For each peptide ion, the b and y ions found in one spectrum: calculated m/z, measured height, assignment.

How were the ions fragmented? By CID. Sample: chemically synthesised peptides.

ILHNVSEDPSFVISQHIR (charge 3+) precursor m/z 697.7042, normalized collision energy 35
213.13 : 0.01 [y3²⁺]
227.18 : 0.01 [b2]
277.16 : 0.02 [y4²⁺]
288.20 : 0.12 [y2]
289.18 : 0.02 [b5²⁺]
320.68 : 0.05 [y5²⁺]
364.23 : 0.18 [b3]
377.22 : 0.13 [y6²⁺]
397.21 : 0.01 [b7²⁺]
425.26 : 0.16 [y3]
426.76 : 0.09 [y7²⁺]
454.73 : 0.03 [b8²⁺]
478.28 : 0.12 [b4]
500.29 : 0.14 [y8²⁺]
503.25 : 0.03 [b9²⁺]
546.77 : 0.03 [b10²⁺]
553.32 : 0.51 [y4]
577.35 : 0.38 [b5]
592.33 : 1.00 [y10²⁺]
620.30 : 0.15 [b11²⁺]
640.35 : 0.72 [y5]
649.85 : 0.14 [y11²⁺]
664.38 : 0.08 [b6]
669.84 : 0.35 [b12²⁺]
714.37 : 0.09 [y12²⁺]
726.38 : 0.05 [b13²⁺]
753.44 : 0.71 [y6]
757.88 : 0.99 [y13²⁺]
769.90 : 0.05 [b14²⁺]
793.42 : 0.06 [b7]
807.42 : 0.44 [y14²⁺]
852.51 : 0.30 [y7]
864.44 : 0.93 [y15²⁺]
902.45 : 0.12 [b16²⁺]
908.45 : 0.44 [b8]
932.97 : 0.35 [y16²⁺]
959.00 : 0.29 [b17²⁺]
989.51 : 0.02 [y17²⁺]
999.57 : 0.08 [y8]
1005.50 : 0.02 [b9]
1086.61 : 0.05 [y9]
1092.53 : 0.09 [b10]
1183.66 : 0.09 [y10]
1239.60 : 0.07 [b11]
1298.69 : 0.01 [y11]
1338.67 : 0.07 [b12]
1427.73 : 0.01 [y12]
1451.75 : 0.02 [b13]
1514.76 : 0.01 [y13]
1538.78 : 0.01 [b14]
1613.83 : 0.01 [y14]
1666.84 : 0.01 [b15]

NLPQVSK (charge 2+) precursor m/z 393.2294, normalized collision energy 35
147.11 : 0.01 [y1]
228.13 : 0.38 [b2]
234.14 : 0.01 [y2]
279.67 : 0.01 [y5²⁺]
325.19 : 0.01 [b3]
333.21 : 0.01 [y3]
336.21 : 0.01 [y6²⁺]
453.25 : 0.01 [b4]
461.27 : 0.01 [y4]
552.31 : 0.01 [b5]
558.32 : 1.00 [y5]
639.35 : 0.01 [b6]
671.41 : 0.01 [y6]

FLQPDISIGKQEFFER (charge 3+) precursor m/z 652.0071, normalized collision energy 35
226.12 : 0.01 [y3²⁺]
261.16 : 0.05 [b2]
299.65 : 0.01 [y4²⁺]
304.16 : 0.01 [y2]
364.17 : 0.01 [y5²⁺]
389.22 : 0.07 [b3]
428.20 : 0.01 [y6²⁺]
451.23 : 0.01 [y3]
486.27 : 0.01 [b4]
492.25 : 0.01 [y7²⁺]
520.76 : 0.02 [y8²⁺]
550.31 : 0.01 [b10²⁺]
577.30 : 0.01 [y9²⁺]
598.30 : 0.02 [y4]
601.30 : 0.01 [b5]
614.34 : 0.02 [b11²⁺]
620.82 : 0.04 [y10²⁺]
677.36 : 0.03 [y11²⁺]
678.86 : 0.01 [b12²⁺]
714.38 : 0.01 [b6]
727.34 : 0.01 [y5]
734.88 : 0.02 [y12²⁺]
752.40 : 0.01 [b13²⁺]
783.40 : 1.00 [y13²⁺]
801.41 : 0.01 [b7]
847.43 : 0.53 [y14²⁺]
855.40 : 0.01 [y6]
890.45 : 0.01 [b15²⁺]
903.97 : 0.03 [y15²⁺]
914.50 : 0.01 [b8]
971.52 : 0.01 [b9]
983.49 : 0.01 [y7]
1040.52 : 0.01 [y8]
1099.61 : 0.01 [b10]
1153.60 : 0.01 [y9]
1227.67 : 0.01 [b11]
1240.63 : 0.01 [y10]
1353.72 : 0.01 [y11]
1468.74 : 0.01 [y12]
1503.78 : 0.01 [b13]

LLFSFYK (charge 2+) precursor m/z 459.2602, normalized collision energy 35
147.11 : 0.01 [y1]
227.18 : 0.30 [b2]
272.64 : 0.01 [y4²⁺]
310.18 : 0.01 [y2]
346.18 : 0.02 [y5²⁺]
374.24 : 0.03 [b3]
544.28 : 0.09 [y4]
608.34 : 0.01 [b5]
691.34 : 1.00 [y5]
771.41 : 0.01 [b6]
804.43 : 0.04 [y6]

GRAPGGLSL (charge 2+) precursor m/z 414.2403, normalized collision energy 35
132.10 : 0.12 [y1]
214.13 : 0.02 [b2]
219.13 : 0.60 [y2]
220.12 : 0.05 [b5²⁺]
285.17 : 0.08 [b3]
305.18 : 0.04 [b7²⁺]
332.22 : 0.02 [y3]
348.69 : 1.00 [b8²⁺]
382.22 : 0.11 [b4]
389.24 : 0.01 [y4]
439.24 : 0.02 [b5]
446.26 : 0.01 [y5]
496.26 : 0.04 [b6]
543.31 : 0.09 [y6]
609.35 : 0.88 [b7]
614.35 : 0.04 [y7]
696.38 : 0.43 [b8]
770.45 : 0.01 [y8]

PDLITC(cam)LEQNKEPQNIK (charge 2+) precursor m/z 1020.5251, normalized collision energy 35
326.17 : 0.09 [b3]
374.24 : 0.06 [y3]
439.26 : 0.07 [b4]
502.30 : 0.02 [y4]
540.30 : 0.05 [b5]
599.35 : 1.00 [y5]
614.32 : 0.01 [y10²⁺]
700.33 : 0.07 [b6]
721.35 : 0.01 [b12²⁺]
728.39 : 0.21 [y6]
750.88 : 0.03 [y12²⁺]
801.40 : 0.25 [y13²⁺]
813.42 : 0.09 [b7]
833.91 : 0.04 [b14²⁺]
856.49 : 0.14 [y7]
857.94 : 0.14 [y14²⁺]
890.93 : 0.12 [b15²⁺]
914.49 : 0.85 [y15²⁺]
942.46 : 0.16 [b8]
947.47 : 0.43 [b16²⁺]
970.53 : 0.22 [y8]
1070.52 : 0.12 [b9]
1098.59 : 0.16 [y9]
1184.56 : 0.11 [b10]
1227.63 : 0.26 [y10]
1312.66 : 0.24 [b11]
1340.72 : 0.14 [y11]
1441.70 : 0.94 [b12]
1500.75 : 0.16 [y12]
1538.75 : 0.02 [b13]
1601.80 : 0.21 [y13]
1666.81 : 0.06 [b14]
1714.88 : 0.01 [y14]
1780.85 : 0.03 [b15]
1827.96 : 0.01 [y15]
1893.94 : 0.01 [b16]

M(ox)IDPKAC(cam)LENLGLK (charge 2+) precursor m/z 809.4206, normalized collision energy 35
260.20 : 0.01 [y2]
261.13 : 0.05 [b2]
317.22 : 0.02 [y3]
376.15 : 0.14 [b3]
393.74 : 0.01 [y7²⁺]
416.69 : 0.01 [b7²⁺]
430.30 : 0.01 [y4]
473.21 : 0.01 [b4]
473.23 : 0.01 [b8²⁺]
509.27 : 0.01 [y9²⁺]
544.35 : 0.04 [y5]
573.32 : 0.03 [y10²⁺]
594.77 : 0.02 [b10²⁺]
601.30 : 0.02 [b5]
621.85 : 1.00 [y11²⁺]
651.32 : 0.02 [b11²⁺]
672.34 : 0.02 [b6]
673.39 : 0.03 [y6]
679.36 : 0.08 [y12²⁺]
679.83 : 0.08 [b12²⁺]
736.37 : 0.04 [b13²⁺]
786.47 : 0.07 [y7]
832.37 : 0.01 [b7]
945.45 : 0.01 [b8]
946.50 : 0.06 [y8]
1017.54 : 0.13 [y9]
1074.50 : 0.03 [b9]
1145.63 : 0.01 [y10]
1188.54 : 0.01 [b10]
1242.69 : 0.42 [y11]
1301.62 : 0.01 [b11]
1357.71 : 0.03 [y12]
1358.64 : 0.02 [b12]
1470.80 : 0.01 [y13]
1471.73 : 0.03 [b13]

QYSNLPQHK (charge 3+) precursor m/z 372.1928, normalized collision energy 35
142.59 : 0.01 [y2²⁺]
147.11 : 0.05 [y1]
206.62 : 0.01 [y3²⁺]
255.15 : 0.36 [y4²⁺]
284.17 : 0.04 [y2]
292.13 : 0.02 [b2]
311.69 : 0.01 [y5²⁺]
368.71 : 0.01 [y6²⁺]
379.16 : 0.01 [b3]
484.73 : 0.24 [b8²⁺]
493.20 : 0.04 [b4]
493.76 : 0.09 [y8²⁺]
509.28 : 1.00 [y4]
606.29 : 0.01 [b5]
622.37 : 0.01 [y5]
703.34 : 0.01 [b6]
736.41 : 0.01 [y6]
823.44 : 0.01 [y7]
831.40 : 0.01 [b7]